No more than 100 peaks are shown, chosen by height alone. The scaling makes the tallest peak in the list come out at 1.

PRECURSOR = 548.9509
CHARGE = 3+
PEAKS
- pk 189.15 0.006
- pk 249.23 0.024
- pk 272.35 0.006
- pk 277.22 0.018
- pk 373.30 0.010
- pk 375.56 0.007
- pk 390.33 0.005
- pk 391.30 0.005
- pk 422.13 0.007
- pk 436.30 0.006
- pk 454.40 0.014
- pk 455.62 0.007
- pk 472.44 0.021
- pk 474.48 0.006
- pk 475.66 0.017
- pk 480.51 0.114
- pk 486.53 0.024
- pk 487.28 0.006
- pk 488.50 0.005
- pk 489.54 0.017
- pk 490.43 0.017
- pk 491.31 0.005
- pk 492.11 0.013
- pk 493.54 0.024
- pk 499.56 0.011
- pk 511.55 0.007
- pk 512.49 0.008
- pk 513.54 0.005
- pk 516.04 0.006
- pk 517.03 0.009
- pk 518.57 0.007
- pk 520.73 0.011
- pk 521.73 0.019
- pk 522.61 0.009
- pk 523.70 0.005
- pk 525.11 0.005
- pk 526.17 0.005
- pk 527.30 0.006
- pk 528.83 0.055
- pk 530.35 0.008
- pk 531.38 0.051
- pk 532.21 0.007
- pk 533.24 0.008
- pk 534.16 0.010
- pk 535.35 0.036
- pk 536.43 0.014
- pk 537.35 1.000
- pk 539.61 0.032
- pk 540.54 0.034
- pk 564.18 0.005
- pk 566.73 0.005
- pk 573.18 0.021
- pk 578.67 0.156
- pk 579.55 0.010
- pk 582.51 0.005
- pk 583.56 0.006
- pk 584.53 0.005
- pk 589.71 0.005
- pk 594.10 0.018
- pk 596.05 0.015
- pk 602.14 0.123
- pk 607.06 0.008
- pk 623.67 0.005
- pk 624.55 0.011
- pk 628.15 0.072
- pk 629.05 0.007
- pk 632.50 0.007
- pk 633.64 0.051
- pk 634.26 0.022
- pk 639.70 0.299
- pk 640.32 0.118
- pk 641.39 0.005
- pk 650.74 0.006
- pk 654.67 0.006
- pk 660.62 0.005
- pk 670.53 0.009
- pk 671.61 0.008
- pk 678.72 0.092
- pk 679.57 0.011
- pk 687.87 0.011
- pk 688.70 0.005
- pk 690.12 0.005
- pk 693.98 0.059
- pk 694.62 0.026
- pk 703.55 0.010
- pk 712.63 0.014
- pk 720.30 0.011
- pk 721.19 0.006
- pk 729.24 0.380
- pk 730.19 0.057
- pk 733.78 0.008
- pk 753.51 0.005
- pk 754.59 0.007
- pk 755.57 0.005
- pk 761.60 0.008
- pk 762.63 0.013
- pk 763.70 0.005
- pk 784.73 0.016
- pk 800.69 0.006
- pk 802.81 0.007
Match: STTTVGLGQAM[Oxidation]GAHLGK
Reliability: 90%
Not ruled out: none in contention
Elemental formula: C68H117N21O24S
Intensity explained: 24%
Cleavages seen: 5 of 16
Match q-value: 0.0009
Neutral mass: 1643.831 Da
Residues the ladder does not order: S1-T2, G6-L7, G8-K17
Assigned peaks: y7 or y15++ 729.24; y12++ 578.67; y15-H2O+++ 480.51; y14++ 678.72; y13++ 628.15; y10++ 493.54; y15+++ 486.53

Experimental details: Organism of origin: Selaginella moellendorffii. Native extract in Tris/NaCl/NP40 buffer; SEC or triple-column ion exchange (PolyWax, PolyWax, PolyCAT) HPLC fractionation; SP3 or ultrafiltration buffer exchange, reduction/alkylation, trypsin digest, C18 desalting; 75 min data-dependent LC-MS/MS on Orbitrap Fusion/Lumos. Conditions of this sample: run type: fraction series; material: green tissue; extract: native protein extract, size exclusion chromatography; fraction: SEC fraction 23. Enzyme: trypsin. For these measurements the instrument was Orbitrap Fusion Lumos. The fragment scans are low resolution (about ±0.5 m/z).